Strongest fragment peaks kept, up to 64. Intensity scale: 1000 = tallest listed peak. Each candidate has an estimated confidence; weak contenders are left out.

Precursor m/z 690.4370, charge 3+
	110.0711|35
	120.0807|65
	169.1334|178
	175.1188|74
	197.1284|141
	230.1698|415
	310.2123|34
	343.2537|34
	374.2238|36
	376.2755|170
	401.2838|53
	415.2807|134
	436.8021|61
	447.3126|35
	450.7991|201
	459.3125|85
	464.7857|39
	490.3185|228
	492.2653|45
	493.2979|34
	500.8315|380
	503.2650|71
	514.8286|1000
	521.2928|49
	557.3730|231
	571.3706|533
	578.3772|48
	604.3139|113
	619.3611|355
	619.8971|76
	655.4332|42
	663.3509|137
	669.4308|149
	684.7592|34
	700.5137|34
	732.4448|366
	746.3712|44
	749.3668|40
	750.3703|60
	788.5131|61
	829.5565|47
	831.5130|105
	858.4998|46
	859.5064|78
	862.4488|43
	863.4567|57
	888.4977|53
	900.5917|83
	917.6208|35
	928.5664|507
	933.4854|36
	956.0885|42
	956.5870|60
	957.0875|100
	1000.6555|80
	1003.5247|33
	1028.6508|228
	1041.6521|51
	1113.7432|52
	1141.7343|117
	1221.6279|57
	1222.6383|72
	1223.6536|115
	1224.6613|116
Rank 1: (+229.16)-LK(+229.16)EAQLPVIENK(+229.16) (0.99)
Mods: a TMT 6/10/11-plex tag on the N-terminus, a TMT 6/10/11-plex tag on K2 and a TMT 6/10/11-plex tag on K12
Chemical formula: C86[13C]12H168N19[15N]3O25
Calculated monoisotopic mass: 2068.2865 Da
Error: +1.3 ppm
Intensity explained: 66%
Bond coverage: 11 of 11
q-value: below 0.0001
Residues whose order the peaks leave open: none
Annotated peaks: 169.13 -> PV-28 internal | 197.13 -> PV internal | 230.17 -> intact tag | 310.21 -> LPV internal | 343.25 -> b1 | 376.28 -> y1 | 415.28 -> b3^2 | 450.80 -> b4^2 | 464.79 -> y6^2 | 490.32 -> y2 | 514.83 -> b5^2 | 571.37 -> b6^2 | 619.36 -> y3 | 619.90 -> b7^2 | 669.43 -> b8^2 | 684.76 -> precursor-17^3 | 700.51 -> b2 | 732.44 -> y4 | 829.56 -> b3 | 831.51 -> y5 | 900.59 -> b4 | 928.57 -> y6 | 1000.66 -> a5 | 1028.65 -> b5 | 1041.65 -> y7 | 1113.74 -> a6 | 1141.73 -> b6

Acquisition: In terms of species, the sample is from Mus musculus. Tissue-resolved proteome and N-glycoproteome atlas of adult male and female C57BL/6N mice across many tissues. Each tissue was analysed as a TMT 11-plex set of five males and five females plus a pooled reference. Experimental condition: strain: C57BL/6N; sex: male and female mixed in TMT set. Proteins were proteolysed with trypsin. Run on Orbitrap Exploris 240, fragmented with HCD.